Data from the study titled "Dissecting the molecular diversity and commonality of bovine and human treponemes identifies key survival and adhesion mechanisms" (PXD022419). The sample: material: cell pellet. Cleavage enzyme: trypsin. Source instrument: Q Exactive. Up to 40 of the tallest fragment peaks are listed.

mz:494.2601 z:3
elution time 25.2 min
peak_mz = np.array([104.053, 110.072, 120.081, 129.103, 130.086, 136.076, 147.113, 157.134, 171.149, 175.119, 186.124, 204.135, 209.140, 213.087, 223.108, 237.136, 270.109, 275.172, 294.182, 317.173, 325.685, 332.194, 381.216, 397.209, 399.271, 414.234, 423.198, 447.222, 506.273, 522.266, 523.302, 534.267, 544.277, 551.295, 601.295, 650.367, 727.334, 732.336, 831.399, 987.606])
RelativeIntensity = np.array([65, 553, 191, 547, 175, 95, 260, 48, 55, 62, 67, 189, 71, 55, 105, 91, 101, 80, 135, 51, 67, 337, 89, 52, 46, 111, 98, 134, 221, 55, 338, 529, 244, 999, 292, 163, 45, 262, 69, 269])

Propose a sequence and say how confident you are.
KGEVHVVMGPN[Deamidated]GAGK 99%

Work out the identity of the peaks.
104.053 [imm. M]; 110.072 [imm. H]; 129.103 [y1-H2O]; 130.086 [y1-NH3]; 147.113 [y1]; 186.124 [b2]; 204.135 [y2]; 209.140 [int(VH-CO)]; 213.087 [int(PN[Deamidated])]; 237.136 [int(VH)]; 270.109 [int(GPN[Deamidated])]; 275.172 [y3]; 317.173 [b6-NH3²⁺]; 325.685 [b6²⁺]; 332.194 [y4]; 397.209 [b4-NH3]; 414.234 [b4]; 423.198 [int(GEVH)]; 447.222 [y5]; 523.302 [a5]; 534.267 [y11²⁺]; 544.277 [y6]; 551.295 [b5]; 601.295 [y7]; 650.367 [b6]; 732.336 [y8]; 831.399 [y9]

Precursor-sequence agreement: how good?
Computed m/z 494.2574, giving +5.4 ppm error.

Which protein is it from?
Component of SufBCD complex, ATP-binding component of ABC superfamily (sufC, A0A0B7GTI4, Treponema phagedenis), residues 29 to 43; number of other genes with the same peptide: 1.

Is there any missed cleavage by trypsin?
1, after K1.